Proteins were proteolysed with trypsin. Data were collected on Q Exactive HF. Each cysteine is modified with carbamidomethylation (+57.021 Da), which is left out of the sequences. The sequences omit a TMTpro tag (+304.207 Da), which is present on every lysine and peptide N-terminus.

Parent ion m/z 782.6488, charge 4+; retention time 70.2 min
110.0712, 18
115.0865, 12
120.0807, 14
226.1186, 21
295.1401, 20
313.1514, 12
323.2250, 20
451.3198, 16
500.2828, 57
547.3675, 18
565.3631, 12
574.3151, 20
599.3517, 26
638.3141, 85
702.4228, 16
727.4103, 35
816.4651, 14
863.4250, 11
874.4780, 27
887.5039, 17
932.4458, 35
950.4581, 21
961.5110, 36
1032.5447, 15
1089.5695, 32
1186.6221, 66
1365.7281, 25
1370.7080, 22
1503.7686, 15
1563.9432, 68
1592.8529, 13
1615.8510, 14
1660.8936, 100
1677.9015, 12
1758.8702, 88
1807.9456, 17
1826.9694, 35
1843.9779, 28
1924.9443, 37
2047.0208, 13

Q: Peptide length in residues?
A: It contains 22 residues.

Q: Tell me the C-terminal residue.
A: Lysine, K.

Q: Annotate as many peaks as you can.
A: 451.32 is y1; 565.36 is y2; 702.42 is y3; 816.47 is y4; 887.50 is y5; 1365.73 is y9; 1592.85 is y11; 574.32 is y12 3+; 1807.95 is y13; 1089.57 is y16 2+; 638.31 is b3; 863.43 is b5; 950.46 is b6; 2047.02 is y15-H2O; 932.45 is b6-H2O; 295.14 is internal PQS-H2O; 313.15 is internal PQS; 110.07 is H immonium; 120.08 is F immonium

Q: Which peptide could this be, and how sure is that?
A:
1. M(ox)ADPQSIQESQNLSMFLANHNK - 99%